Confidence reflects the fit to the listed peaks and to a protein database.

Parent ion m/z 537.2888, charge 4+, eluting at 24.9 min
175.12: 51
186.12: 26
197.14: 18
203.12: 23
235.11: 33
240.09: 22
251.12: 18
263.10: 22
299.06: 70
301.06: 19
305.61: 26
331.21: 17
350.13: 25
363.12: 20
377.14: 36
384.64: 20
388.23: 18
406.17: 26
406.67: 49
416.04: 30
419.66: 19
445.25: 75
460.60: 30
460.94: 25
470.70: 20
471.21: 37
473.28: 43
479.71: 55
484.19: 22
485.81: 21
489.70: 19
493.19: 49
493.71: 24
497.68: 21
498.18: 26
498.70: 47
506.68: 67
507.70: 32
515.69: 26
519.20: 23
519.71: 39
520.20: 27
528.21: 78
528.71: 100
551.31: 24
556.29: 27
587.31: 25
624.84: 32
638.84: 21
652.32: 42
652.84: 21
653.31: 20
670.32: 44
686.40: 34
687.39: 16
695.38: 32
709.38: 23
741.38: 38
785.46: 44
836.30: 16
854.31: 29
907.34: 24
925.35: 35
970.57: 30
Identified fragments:
b2-H2O	240.09
y4	473.28
y10^2	551.31
y5	587.31
y11^2	624.84
b6-H2O	670.32
y6	686.40
y7	785.46
y9	970.57
Call: EQNTKSPLFMGKVVNPTQK
ID confidence: fairly high
Share of listed intensity explained: 14% | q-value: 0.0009 | From protein: Alpha-1-antitrypsin (SERPINA1, P01009) | Residues: 400-418 | Protein's organism: Homo sapiens | Measured neutral mass: 2145.126 Da | Stretches of unproven order: E1-L8, G11-K12, P16-K19

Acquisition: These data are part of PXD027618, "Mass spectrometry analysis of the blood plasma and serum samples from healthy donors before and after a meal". The sample originates from Homo sapiens. Sample details: material: blood serum; clinical group: healthy; extract: endogenous peptides (below 10 kDa ultrafiltrate, C18 desalted). Keep in mind that nobody digested this sample with a protease before measuring it. Tandem mass spectra were obtained on Q Exactive HF.